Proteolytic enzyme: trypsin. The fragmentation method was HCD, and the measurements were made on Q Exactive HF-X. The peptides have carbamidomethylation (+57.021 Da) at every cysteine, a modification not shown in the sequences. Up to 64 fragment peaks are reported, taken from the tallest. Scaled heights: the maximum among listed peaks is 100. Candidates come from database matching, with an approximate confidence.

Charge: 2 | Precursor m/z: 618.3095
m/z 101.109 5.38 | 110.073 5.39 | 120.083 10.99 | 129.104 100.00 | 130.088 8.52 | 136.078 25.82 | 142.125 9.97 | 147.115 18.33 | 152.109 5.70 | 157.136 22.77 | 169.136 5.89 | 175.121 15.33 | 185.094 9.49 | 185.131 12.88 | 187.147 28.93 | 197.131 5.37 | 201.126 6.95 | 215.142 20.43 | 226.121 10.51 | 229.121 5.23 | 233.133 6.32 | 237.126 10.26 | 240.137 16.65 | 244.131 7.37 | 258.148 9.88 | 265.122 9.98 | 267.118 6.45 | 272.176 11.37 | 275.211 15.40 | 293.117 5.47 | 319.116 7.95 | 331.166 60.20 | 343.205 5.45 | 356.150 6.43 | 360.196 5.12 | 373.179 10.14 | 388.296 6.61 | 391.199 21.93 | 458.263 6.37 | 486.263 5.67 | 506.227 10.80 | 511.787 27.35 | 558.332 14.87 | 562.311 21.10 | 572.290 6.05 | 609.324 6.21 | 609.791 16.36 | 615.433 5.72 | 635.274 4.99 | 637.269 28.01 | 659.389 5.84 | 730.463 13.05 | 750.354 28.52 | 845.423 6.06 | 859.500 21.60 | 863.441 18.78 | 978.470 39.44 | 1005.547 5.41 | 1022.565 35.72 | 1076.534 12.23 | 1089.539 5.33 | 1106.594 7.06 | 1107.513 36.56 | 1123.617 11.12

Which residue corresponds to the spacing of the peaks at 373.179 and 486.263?
The gap equals 113.084 and corresponds to leucine or isoleucine (L/I), which has a residue mass of 113.084.

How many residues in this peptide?
Number of residues: 10.

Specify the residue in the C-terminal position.
Arginine, written R.

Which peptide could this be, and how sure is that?
KEDLLMDSER
Match confidence: 99%

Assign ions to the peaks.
{"978.47": "y8", "1107.51": "y9", "750.35": "y6", "637.27": "y5", "391.20": "y3", "863.44": "y7", "240.14": "b2-H2O", "609.79": "precursor-NH3++", "175.12": "y1", "506.23": "y4", "373.18": "b3", "258.15": "b2", "356.15": "b3-NH3", "845.42": "b7", "486.26": "b4", "101.11": "a1"}

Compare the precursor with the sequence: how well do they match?
The expected m/z is 618.3005, making the error +14.6 ppm.